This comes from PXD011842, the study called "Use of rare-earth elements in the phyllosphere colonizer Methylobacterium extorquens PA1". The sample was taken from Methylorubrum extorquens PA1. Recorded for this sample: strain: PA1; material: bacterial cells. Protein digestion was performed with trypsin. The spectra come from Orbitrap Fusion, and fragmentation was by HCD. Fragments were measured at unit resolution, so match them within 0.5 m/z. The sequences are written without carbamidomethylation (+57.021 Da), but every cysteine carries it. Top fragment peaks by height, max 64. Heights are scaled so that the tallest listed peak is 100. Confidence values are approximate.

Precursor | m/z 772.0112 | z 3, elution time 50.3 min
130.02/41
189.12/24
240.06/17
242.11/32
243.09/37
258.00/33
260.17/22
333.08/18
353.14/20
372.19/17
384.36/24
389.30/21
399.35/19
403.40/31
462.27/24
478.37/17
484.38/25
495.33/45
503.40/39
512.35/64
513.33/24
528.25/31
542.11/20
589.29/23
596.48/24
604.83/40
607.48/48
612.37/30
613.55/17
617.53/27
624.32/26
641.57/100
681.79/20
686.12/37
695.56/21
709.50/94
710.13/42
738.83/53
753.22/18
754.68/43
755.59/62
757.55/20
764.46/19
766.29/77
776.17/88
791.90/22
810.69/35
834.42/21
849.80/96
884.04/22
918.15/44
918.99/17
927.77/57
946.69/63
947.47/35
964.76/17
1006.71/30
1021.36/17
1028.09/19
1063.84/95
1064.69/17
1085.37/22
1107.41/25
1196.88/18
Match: TSAYGHFGREPDADGGFSWEK
Confidence: high, 99%
Close rivals: none found
Precursor mass error: +1.3 ppm | Bond coverage: 10 of 20 | Source protein: S-adenosylmethionine synthase (metK, A9W731) | Taxon: Methylorubrum extorquens | Order taken from the database: G8-E10, P11-A13, D14-S18, W19-K21
Peak labels: y15^2 = 849.80; y19^2 = 1063.84; y19^3 = 709.50; y14^2 = 776.17; p-18^3 = 766.29; y17^2 = 946.69; y16^2 = 918.15; y11^2 = 604.83; b3-18 = 242.11; y16^3 or b18-18^3 = 612.37; y20^2 = 1107.41; b2 = 189.12; y3 = 462.27; a6 or b17^3 = 589.29; b3 = 260.17; b13^2 = 695.56; y18^2 = 1028.09; b7 = 764.46; y6 or b14^2 = 753.22